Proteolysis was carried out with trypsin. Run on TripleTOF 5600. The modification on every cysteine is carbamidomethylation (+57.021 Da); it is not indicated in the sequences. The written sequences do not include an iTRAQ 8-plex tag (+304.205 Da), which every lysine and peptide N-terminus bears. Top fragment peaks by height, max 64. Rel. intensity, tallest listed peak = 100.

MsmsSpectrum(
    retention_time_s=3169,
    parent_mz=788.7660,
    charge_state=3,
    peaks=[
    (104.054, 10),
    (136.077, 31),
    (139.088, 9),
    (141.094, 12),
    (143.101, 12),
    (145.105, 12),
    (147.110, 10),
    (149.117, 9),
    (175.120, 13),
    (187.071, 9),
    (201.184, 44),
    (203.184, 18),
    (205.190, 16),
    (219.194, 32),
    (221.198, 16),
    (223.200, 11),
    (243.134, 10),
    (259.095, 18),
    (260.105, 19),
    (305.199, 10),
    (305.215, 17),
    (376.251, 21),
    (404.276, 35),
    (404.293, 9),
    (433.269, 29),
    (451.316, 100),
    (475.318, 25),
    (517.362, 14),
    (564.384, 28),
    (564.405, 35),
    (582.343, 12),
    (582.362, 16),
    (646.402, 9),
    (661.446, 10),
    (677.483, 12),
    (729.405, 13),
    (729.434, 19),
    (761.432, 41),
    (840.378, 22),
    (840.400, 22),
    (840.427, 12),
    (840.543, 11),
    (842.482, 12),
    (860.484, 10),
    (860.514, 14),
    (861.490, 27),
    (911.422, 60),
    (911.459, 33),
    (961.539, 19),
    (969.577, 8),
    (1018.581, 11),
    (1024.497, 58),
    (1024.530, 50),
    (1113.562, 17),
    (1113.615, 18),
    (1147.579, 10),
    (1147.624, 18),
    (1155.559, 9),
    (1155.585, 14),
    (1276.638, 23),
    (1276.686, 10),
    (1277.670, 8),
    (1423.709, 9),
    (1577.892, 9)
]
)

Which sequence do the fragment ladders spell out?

The precursor appears at m/z 788.7660 with charge 3+; its neutral mass is 2363.276 Da.

Reading from the C-terminal end, the y series starts at water plus a proton (19.018):
y1 451.316: +432.298 = K(+304.21)
y2 582.362: +131.046 = M
y3 729.434: +147.072 = F
The whole peptide (MH+) lies 1634.85 above the last y ion, matching a gap, not read here

Here is the b series, read from the N-terminus and starting from a proton (1.007):
b1 404.276: +403.269 = V with the terminal +304.21
b2 517.362: +113.086 = L/I
b3 646.402: +129.040 = E
b4 761.432: +115.030 = D
b5 860.514: +99.082 = V
b7 1018.581: +158.067 = a gap that fits A + S, or G + T (order open)
b8 1147.624: +129.043 = E

Given the precursor mass, the b ion at 1147.624 and the y ion at 729.434 break bonds that are 488.23 apart: a gap, not read here

From these steps alone: VLEDV<gap 158.067>E<gap 488.23>FMK. Each L may be isoleucine.

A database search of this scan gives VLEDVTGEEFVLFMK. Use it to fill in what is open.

TG accounts for the 158.067 gap (calc. 158.069).
EFVL accounts for the 488.23 gap (calc. 488.263).
Calculated mass 2363.291 Da; observed 2363.276 Da.

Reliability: 99%
Matched peaks:
  104.054 imm(M)
  404.276 b_1+
  451.316 y_1+
  517.362 b_2+
  582.362 y_2+
  646.402 b_3+
  729.434 y_3+
  761.432 b_4+
  842.482 b_5-H2O+
  860.514 b_5+
  961.539 b_6+
  1018.581 b_7+
  1147.624 b_8+
  1276.638 b_9+
  1423.709 b_10+